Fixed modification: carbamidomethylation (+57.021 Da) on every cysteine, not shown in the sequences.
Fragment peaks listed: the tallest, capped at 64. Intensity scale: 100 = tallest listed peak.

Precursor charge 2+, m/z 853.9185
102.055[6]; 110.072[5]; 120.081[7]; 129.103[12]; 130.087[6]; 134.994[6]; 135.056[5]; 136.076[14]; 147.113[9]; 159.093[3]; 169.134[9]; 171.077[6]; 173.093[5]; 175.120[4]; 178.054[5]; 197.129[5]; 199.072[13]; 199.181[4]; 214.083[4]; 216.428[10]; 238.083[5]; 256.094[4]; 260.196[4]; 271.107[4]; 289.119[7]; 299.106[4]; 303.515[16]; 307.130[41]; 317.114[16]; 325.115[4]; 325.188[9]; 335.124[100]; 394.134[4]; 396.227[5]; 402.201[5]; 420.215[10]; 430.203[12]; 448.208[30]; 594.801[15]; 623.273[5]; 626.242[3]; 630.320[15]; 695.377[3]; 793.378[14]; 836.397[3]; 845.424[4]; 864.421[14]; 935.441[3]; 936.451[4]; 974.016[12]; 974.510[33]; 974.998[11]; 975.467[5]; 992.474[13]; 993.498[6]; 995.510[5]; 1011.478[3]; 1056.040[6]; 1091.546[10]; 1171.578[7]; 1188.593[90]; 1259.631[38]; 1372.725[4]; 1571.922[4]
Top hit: (ac)-EYIAPVQAGIEESMK
Probability correct: 0.65
Alternatives: none of these (0.35)
Precursor neutral mass: 1705.822 Da
Fragment matches:
147.113,y1
623.273,y5
793.378,y7
864.421,y8
992.474,y9
1091.546,y10
1188.593,y11
594.801,y11++
1259.631,y12
630.320,y12++
1372.725,y13
335.124,b2
448.208,b3
129.103,y1-H2O
130.087,y1-NH3
1171.578,y11-NH3
317.114,b2-H2O
430.203,b3-H2O
307.130,a2
420.215,a3
169.134,PV-CO internal
197.129,PV internal
325.188,PVQ internal
396.227,APVQ internal
102.055,immonium E
136.076,immonium Y

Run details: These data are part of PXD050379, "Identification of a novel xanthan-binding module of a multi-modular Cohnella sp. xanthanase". Taxonomy: Cohnella sp. Cleaved with trypsin. These are HCD spectra acquired on Q Exactive HF.